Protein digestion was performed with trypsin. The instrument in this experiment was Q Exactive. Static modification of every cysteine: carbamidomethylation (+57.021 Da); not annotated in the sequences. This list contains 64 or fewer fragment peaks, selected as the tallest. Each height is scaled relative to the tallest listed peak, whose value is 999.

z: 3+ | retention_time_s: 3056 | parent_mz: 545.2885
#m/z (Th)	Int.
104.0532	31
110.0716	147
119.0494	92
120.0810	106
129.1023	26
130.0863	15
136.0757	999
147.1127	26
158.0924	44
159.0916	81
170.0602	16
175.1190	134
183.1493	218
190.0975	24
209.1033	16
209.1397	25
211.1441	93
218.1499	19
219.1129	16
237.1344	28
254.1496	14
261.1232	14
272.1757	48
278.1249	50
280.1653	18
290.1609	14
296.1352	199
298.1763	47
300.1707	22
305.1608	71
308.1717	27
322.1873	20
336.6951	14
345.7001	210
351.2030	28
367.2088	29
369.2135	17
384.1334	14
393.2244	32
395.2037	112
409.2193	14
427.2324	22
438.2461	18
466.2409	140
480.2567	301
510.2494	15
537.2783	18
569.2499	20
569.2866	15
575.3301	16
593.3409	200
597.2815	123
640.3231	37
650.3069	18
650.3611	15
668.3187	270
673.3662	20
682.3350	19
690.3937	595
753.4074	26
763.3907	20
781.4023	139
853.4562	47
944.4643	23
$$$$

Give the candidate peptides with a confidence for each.
SAHVAMALYPLSAFR (confident)

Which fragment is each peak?
136.0757 [Imm-Y] | 690.3937 [y6] | 480.2567 [y4] | 668.3187 [b7] | 183.1493 [internal-PL-CO] | 345.7001 [y6++] | 593.3409 [y5] | 296.1352 [b3] | 110.0716 [Imm-H] | 466.2409 [b5] | 781.4023 [b8] | 175.1190 [y1] | 597.2815 [b6] | 395.2037 [b4] | 120.0810 [Imm-F] | 211.1441 [internal-PL] | 305.1608 [y2-NH3] | 278.1249 [b3-H2O] | 853.4562 [y7] | 298.1763 [internal-PLS] | 158.0924 [y1-NH3] | 640.3231 [a7] | 393.2244 [y3] | 104.0532 [Imm-M] | 367.2088 [a4] | 237.1344 [internal-HV] | 308.1717 [internal-AHV] | 753.4074 [a8] | 209.1397 [internal-HV-CO] | 944.4643 [b9] | 427.2324 [y7++] | 673.3662 [y6-NH3] | 322.1873 [y2] | 763.3907 [b8-H2O] | 438.2461 [a5] | 280.1653 [internal-PLS-H2O] | 650.3069 [b7-H2O] | 369.2135 [internal-PLSA] | 219.1129 [internal-AF] | 209.1033 [internal-AH] | 575.3301 [y5-H2O] | 569.2866 [a6] | 336.6951 [y6-H2O++] | 261.1232 [internal-YP]